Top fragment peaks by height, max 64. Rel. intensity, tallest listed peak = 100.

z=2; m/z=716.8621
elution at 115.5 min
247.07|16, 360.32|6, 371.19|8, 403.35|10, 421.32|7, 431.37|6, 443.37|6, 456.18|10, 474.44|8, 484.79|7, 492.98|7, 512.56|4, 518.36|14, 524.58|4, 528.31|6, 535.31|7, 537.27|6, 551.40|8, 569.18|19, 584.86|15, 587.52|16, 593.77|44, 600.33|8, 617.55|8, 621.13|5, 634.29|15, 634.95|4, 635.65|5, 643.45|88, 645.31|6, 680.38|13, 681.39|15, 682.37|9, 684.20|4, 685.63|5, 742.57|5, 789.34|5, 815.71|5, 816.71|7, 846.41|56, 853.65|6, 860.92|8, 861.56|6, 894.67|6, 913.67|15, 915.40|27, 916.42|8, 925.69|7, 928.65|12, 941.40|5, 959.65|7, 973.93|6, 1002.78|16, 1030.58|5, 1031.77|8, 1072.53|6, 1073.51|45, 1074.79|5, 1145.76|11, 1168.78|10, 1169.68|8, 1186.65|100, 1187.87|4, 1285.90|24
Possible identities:
1. STVDALDNVSALVE [99%]
Modified residues: none
Elemental formula: C60H101N15O25
Monoisotopic mass: 1431.7093 Da
Mass error: +0.2 ppm
Explained intensity: 49%
Bond coverage: 10 of 13
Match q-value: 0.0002
Protein: Nucleolar protein 58 (nop58, Q9P7S7)
Precursor neutral mass: 1431.710 Da
Residues whose order the peaks leave open: S1-V3, D7-N8
Peaks accounted for: b12+ 1186.65, y8+ 846.41, b11+ 1073.51, b9+ 915.40, b13+ 1285.90, b6-H2O+ 569.18, b6+ 587.52, y2+ 247.07, b10+ 1002.78, y5+ 518.36, y11+ 1145.76, b4+ 403.35, b5-H2O+ 456.18, b12-H2O+ 1168.78, y6+ 617.55, b5+ 474.44, b9+ iso1 916.42, y9+ 959.65, y4+ 431.37, y3+ 360.32, y10+ 1030.58

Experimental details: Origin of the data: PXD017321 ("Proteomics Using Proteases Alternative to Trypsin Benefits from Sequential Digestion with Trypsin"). The analysed material came from Schizosaccharomyces pombe OY26. Conditions of this sample: strain: oy26; material: whole cell lysate; extract: in-gel digest with GluC. Proteolysis was carried out with Glu-C. MS2 spectra: CID, acquired on LTQ Orbitrap Elite. Fragment m/z values are accurate only to about 0.5.